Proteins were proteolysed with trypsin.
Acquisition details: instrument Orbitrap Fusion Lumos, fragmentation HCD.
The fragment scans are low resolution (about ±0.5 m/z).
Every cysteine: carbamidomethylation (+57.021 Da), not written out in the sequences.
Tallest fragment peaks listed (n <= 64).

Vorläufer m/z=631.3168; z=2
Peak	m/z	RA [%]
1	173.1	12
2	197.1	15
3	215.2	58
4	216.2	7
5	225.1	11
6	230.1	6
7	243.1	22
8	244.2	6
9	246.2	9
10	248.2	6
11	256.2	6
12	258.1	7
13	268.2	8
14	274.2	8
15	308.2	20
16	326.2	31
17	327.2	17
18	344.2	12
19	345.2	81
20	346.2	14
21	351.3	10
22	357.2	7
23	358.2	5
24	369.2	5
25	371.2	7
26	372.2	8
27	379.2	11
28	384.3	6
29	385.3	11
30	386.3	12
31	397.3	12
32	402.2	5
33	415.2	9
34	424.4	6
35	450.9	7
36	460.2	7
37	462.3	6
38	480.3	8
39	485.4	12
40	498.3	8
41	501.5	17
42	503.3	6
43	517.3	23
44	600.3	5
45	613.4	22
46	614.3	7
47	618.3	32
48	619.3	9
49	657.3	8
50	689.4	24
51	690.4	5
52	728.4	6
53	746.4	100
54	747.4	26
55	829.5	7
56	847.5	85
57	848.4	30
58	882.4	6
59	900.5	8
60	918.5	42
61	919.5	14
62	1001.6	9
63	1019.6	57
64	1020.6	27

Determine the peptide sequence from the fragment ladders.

The precursor, m/z 631.3168 with charge state 2+, has neutral mass 1260.619 Da.

Beginning at water plus a proton (19.018), read the y ions from the C-terminus:
y2 248.2: +229.2 = a gap consistent with D + N, or K/Q + T
y3 345.2: +97.0 = P
y4 460.2: +115.0 = D
y5 517.3: +57.1 = G
y6 618.3: +101.0 = T
y7 689.4: +71.1 = A
y8 746.4: +57.0 = G
y9 847.5: +101.1 = T
y10 918.5: +71.0 = A
y11 1019.6: +101.1 = T
MH+ - last y ion: 242.0 = a gap consistent with E + L/I, or K/Q + N

b ladder from the N-terminus, baseline proton = 1.007:
b2 243.1: +242.1 = a gap consistent with E + L/I, or K/Q + N
b3 344.2: +101.1 = T
b4 415.2: +71.0 = A

What the steps support is [242.1]TATGATGDP[229.2]; they leave the rest open.

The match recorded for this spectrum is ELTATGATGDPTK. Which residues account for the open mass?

242.1 Da is EL, whose residues add up to 242.127.
229.2 Da is TK, whose residues add up to 229.143.
The peptide's calculated mass is 1260.620 Da.

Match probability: 0.99
What each peak is:
215.2  a2+
225.1  b2-H2O+
230.1  y2-H2O+
243.1  b2+
248.2  y2+
326.2  b3-H2O+
344.2  b3+
345.2  y3+
397.3  b4-H2O+
415.2  b4+
424.4  y9++
460.2  y4+
498.3  b5-H2O+
501.5  y11-H2O++
517.3  y5+
600.3  y6-H2O+
618.3  y6+
619.3  y6+ isotope
689.4  y7+
690.4  y7+ isotope
746.4  y8+
747.4  y8+ isotope
829.5  y9-H2O+
847.5  y9+
848.4  y9+ isotope
900.5  y10-H2O+
918.5  y10+
919.5  y10+ isotope
1001.6  y11-H2O+
1019.6  y11+
1020.6  y11+ isotope